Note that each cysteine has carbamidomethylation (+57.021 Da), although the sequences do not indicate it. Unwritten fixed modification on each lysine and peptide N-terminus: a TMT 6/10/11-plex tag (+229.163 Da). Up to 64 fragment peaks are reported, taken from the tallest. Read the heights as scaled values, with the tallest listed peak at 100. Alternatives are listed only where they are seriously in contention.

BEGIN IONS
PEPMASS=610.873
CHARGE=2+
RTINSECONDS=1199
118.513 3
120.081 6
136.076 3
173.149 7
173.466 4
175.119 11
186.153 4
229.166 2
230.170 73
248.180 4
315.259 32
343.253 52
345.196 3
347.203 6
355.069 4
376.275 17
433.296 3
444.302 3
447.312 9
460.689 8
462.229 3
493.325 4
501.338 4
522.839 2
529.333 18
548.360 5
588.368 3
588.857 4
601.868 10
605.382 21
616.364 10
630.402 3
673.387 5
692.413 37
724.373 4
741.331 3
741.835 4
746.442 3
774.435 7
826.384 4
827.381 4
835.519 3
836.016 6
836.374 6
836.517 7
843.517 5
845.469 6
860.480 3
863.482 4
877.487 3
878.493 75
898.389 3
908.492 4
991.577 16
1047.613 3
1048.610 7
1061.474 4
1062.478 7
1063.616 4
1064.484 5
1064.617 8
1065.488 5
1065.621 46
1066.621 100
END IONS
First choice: IWSGTAK, probability 0.99
Mods: only the fixed ones
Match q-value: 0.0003
From protein: Amidohydrolase-related domain-containing protein (CTHT_0051770, G0SDH2)
Location: 308-314
Protein's organism: Chaetomium thermophilum
Order taken from the database: none
Annotated peaks: 376.275 y1 | 447.312 y2 | 548.360 y3 | 605.382 y4 | 692.413 y5 | 878.493 y6 | 343.253 b1 | 529.333 b2 | 616.364 b3 | 673.387 b4 | 774.435 b5 | 845.469 b6 | 860.480 y6-H2O | 315.259 a1 | 501.338 a2 | 588.368 a3 | 746.442 a5 | 601.868 parent-H2O 2+ | 230.170 cleaved tag

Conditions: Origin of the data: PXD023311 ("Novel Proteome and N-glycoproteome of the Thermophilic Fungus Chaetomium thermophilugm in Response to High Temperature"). This sample is of Thermochaetoides thermophila origin. Sample details: strain: CGMCC 3.17990; material: mycelium; medium: CCM medium; time: 3 days growth; temperature: 30, 50 and 55 °C mixed in one TMT set; fraction: 8. The enzyme used for digestion was trypsin. Fragmentation by HCD; spectra measured on Q Exactive Plus.